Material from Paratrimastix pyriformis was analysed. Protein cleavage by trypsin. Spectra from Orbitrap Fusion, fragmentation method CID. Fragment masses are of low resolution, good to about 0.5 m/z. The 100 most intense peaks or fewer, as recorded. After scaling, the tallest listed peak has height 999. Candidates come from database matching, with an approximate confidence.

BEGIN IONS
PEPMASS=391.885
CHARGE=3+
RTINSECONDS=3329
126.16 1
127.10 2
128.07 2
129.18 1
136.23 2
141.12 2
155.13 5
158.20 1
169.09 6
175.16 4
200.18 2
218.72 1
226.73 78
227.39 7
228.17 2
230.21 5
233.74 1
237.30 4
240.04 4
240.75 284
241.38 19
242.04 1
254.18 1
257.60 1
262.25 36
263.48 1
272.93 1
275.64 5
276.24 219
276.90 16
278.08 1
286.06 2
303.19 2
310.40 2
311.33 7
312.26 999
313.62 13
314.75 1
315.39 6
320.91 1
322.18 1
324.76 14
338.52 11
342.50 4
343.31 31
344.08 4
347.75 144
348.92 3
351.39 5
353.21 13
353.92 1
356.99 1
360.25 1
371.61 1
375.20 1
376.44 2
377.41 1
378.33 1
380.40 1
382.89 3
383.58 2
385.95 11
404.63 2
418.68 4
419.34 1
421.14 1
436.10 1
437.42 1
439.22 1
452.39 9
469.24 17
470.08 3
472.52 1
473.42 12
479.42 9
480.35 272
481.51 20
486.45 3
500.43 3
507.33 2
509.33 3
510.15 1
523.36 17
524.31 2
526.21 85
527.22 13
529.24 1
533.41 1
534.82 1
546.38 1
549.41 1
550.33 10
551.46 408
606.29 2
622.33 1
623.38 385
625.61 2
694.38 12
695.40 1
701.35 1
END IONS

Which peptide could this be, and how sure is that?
{"(+229.16)-LHAPGMYR": "99%"}

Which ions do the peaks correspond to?
240.75 (b2++) | 276.24 (b3++) | 312.26 (y5++) | 343.31 (b1) | 347.75 (y6++) | 480.35 (b2) | 481.51 (b2 isotope) | 526.21 (y4) | 527.22 (y4 isotope) | 551.46 (b3) | 623.38 (y5)

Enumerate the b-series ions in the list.
b1, b2 and b3.

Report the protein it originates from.
Fe-hydrogenase (PAPYR_6388, A0ABQ8UFD4), residues 327 to 334; the same sequence is also encoded elsewhere (other genes: 1).

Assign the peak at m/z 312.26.
m/z 312.26, ion y5++, the last 5 residues (PGMYR), charge 2+.